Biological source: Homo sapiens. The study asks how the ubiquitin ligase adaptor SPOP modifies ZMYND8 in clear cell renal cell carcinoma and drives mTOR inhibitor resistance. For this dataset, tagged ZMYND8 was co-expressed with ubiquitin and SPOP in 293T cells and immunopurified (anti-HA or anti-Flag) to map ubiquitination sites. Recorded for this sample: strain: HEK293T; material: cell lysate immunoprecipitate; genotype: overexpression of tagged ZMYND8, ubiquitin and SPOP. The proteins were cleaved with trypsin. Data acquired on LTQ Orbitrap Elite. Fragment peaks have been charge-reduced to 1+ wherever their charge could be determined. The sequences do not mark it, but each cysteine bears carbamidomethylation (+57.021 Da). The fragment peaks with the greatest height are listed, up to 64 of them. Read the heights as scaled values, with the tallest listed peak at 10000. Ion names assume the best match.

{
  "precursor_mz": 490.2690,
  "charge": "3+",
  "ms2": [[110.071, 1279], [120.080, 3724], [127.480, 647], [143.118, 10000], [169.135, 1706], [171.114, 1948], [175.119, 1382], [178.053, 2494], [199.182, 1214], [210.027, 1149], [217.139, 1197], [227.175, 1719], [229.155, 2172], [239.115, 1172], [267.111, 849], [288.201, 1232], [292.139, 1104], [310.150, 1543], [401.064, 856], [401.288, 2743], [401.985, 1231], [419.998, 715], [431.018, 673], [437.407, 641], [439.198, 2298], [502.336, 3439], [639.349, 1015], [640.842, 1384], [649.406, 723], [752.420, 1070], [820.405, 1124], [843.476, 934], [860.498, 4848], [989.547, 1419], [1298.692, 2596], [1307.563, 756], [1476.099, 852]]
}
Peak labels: 175.119 (y1 +R) | 288.201 (y2 +I) | 401.288 (y3 +I) | 502.336 (y4 +T) | 649.406 (y5 +F) | 860.498 (y7 +PN) | 989.547 (y8 +E) | 1298.692 (y11 +ATH) | 171.114 (b2 +GL) | 820.405 (b8) | 843.476 (y7-NH3) | 640.842 (y11-H2O²⁺) | 143.118 (a2) | 199.182 (II-CO internal) | 227.175 (II internal) | 239.115 (TH internal) | 267.111 (HE internal) | 292.139 (ATH-H2O internal) | 310.150 (ATH internal) | 439.198 (ATHE internal) | 110.071 (imm. H) | 120.080 (imm. F)
Peptide: GLATHEPNFTIIR (99%)
PTMs: none
Elemental formula: C66H105N19O19
Bond coverage: 8 of 12
Protein: 5'-3' exoribonuclease 2 (XRN2, Q9H0D6)
Residues: 240-252
Organism: Homo sapiens
Neutral mass: 1467.785 Da
Specificity: one end was not made by the enzyme